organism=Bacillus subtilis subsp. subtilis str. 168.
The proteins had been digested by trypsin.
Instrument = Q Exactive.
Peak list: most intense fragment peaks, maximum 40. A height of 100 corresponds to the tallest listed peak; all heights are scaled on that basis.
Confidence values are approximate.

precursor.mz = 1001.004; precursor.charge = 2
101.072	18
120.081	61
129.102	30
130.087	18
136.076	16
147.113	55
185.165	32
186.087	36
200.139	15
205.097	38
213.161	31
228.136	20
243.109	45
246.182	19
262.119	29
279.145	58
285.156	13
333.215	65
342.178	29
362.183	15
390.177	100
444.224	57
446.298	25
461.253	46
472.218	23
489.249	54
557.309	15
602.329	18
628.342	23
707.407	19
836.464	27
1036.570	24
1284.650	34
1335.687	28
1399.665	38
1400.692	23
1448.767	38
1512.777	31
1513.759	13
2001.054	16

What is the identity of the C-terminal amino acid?
K (lysine).

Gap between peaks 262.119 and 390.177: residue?
The step is 128.058; glutamine (Q) has residue mass 128.059 and matches it.

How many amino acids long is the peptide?
Length: 18 residues.

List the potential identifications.
FGGQVLDTM(ox)SIENFISVK, 99%

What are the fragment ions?
Q immonium at 101.072, F immonium at 120.081, y1-H2O at 129.102, y1-NH3 at 130.087, y1 at 147.113, internal-VL-CO at 185.165, internal-GQ at 186.087, internal-QV-CO at 200.139, b2 at 205.097, internal-VL at 213.161, internal-QV at 228.136, internal-GGQ at 243.109, y2 at 246.182, b3 at 262.119, internal-GQV at 285.156, y3 at 333.215, internal-GGQV at 342.178, a4 at 362.183, b4 at 390.177, y4 at 446.298, a5 at 461.253, b5-NH3 at 472.218, b5 at 489.249, b6 at 602.329, y6 at 707.407, y7 at 836.464, y9 at 1036.570, y11 at 1284.650, y12-CH4SO at 1335.687, y12 at 1399.665, y13-CH4SO at 1448.767, y13 at 1512.777

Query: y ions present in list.
y1, y2, y3, y4, y6, y7, y9, y11, y12 and y13.